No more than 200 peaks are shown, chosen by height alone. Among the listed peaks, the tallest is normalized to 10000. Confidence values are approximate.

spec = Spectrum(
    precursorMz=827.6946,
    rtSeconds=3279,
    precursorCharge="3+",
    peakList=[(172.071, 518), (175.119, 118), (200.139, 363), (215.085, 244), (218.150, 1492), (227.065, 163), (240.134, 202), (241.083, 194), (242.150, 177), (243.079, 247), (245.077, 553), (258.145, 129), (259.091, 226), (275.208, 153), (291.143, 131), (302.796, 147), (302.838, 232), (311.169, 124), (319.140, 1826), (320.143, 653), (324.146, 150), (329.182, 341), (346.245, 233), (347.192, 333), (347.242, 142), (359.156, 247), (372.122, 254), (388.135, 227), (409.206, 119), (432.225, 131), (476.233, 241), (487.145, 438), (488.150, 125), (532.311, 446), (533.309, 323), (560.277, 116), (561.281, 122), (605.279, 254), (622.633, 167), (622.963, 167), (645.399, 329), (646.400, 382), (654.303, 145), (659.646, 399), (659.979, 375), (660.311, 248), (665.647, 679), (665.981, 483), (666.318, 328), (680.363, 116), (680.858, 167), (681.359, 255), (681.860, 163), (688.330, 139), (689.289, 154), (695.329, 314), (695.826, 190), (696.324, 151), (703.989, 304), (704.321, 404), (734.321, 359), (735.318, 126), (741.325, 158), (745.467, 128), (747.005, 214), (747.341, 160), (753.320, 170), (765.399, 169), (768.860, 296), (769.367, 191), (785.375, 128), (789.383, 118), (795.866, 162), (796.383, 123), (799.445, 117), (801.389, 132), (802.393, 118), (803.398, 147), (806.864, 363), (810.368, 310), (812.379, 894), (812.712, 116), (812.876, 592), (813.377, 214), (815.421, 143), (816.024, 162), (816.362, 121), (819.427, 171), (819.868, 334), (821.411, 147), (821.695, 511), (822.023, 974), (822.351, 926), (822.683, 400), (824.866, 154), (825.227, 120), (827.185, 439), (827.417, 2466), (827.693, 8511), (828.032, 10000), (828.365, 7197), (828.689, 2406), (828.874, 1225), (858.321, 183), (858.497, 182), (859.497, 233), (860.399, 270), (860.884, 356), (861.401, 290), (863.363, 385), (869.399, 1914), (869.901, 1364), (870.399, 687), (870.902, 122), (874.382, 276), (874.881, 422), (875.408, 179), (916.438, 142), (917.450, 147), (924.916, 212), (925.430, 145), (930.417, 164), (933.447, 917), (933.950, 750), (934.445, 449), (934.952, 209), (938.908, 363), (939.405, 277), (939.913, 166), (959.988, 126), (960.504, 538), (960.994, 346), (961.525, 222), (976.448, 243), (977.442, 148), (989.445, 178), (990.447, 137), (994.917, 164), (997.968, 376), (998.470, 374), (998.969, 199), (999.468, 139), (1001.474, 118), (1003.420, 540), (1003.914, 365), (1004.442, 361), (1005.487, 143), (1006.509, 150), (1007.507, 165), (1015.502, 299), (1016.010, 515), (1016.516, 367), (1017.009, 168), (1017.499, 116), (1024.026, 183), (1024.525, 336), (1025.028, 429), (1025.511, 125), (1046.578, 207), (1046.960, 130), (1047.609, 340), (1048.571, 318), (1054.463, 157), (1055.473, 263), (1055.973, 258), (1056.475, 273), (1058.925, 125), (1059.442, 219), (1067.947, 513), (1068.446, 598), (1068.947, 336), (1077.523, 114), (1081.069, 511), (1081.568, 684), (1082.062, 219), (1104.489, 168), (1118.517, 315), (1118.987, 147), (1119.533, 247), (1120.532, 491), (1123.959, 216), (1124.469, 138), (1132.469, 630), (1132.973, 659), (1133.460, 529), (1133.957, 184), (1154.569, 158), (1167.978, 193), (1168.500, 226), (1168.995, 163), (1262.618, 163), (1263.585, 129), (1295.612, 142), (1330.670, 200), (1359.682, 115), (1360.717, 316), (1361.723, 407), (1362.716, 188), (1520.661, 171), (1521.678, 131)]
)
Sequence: (pyro)-QMEDEKNSFREQLEEEEEAK, confident
Modified residues: cyclisation to pyroglutamate on the N-terminus
Formula: C102H157N27O43S
Precursor error: -1.2 ppm
Bonds covered: 17 of 19
Source protein: Myosin-9 (Myh9, Q8VDD5)
Position in protein: 1333-1352
Observed mass: 2480.062 Da
Residues whose order the peaks leave open: Q1-M2, R10-E11
Labelled peaks: 828.032 prec+++ isotope, 827.693 prec+++, 828.365 prec+++ 2nd isotope, 869.399 y14++, 218.150 y2, 869.901 y14++ isotope, 822.023 prec-NH3+++, 822.351 prec-NH3+++ isotope, 933.447 y15++, 812.379 y13++, 933.950 y15++ isotope, 870.399 y14++ 2nd isotope, 1132.973 b18++ isotope, 1132.469 b18++, 1068.446 b17++ isotope, 812.876 y13++ isotope, 245.077 ED internal, 1003.420 b16++, 1067.947 b17++, 821.695 prec-H2O+++, 934.445 y15++ 2nd isotope, 487.145 b4, 874.881 b14++ isotope, 704.321 y17+++ isotope, 822.683 prec-NH3+++ 2nd isotope, 863.363 y7, 997.968 y16++, 998.470 y16++ isotope, 1003.914 b16++ isotope, 938.908 b15++, 200.139 y2-H2O, 734.321 y6, 860.884 y14-NH3++, 329.182 y3-H2O, 1068.947 b17++ 2nd isotope, 347.192 y3, 695.329 y11++, 703.989 y17+++, 768.860 y12++, 939.405 b15++ isotope, 874.382 b14++, 1056.475 y17++ 2nd isotope, 860.399 y14-H2O++, 1055.473 y17++, 1055.973 y17++ isotope, 372.122 b3, 605.279 y5, 243.079 b2, 215.085 a2, 976.448 y8, 476.233 y4, 388.135 EEE internal, 259.091 EE internal, 1059.442 b17-NH3++, 1123.959 b18-NH3++, 747.005 y18+++, 813.377 y13++ 2nd isotope, 934.952 y15++ 3rd isotope, 240.134 EK-H2O internal, 998.969 y16++ 2nd isotope, 241.083 EE-H2O internal, 1167.978 b19++, 769.367 y12++ isotope, 695.826 y11++ isotope, 858.321 b7, 989.445 y16-NH3++, 242.150 QL internal, 753.320 b12++, 939.913 b15++ 2nd isotope, 994.917 b16-NH3++, 227.065 ED-H2O internal, 747.341 y18+++ isotope, 689.289 b11++, 696.324 y11++ 2nd isotope, 999.468 y16++ 3rd isotope, 1124.469 b18-NH3++ isotope, 1046.960 y17-NH3++, 258.145 EK internal, 735.318 y6 isotope, 488.150 b4 isotope, 561.281 FREQ internal, 870.902 y14++ 3rd isotope
Probable second peptide in the scan: NGFIQSLKDDPSQSTNVLGEAKK [z=3] - 172.071 b2, 275.208 y2, 319.140 b3, 346.245 y3, 432.225 b4, 532.311 y5, 1046.578 y10

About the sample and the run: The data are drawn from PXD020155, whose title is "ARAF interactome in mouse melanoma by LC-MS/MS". Organism of origin: Mus musculus. Experimental condition: strain: NRAS-mutated mouse melanoma cells; material: cultured melanoma cells; medium: HAM F-12 with 10% fetal bovine serum; extract: anti-ARAF immunoprecipitation, on-bead tryptic digest. Protein cleavage by trypsin. These are HCD spectra acquired on Q Exactive HF-X.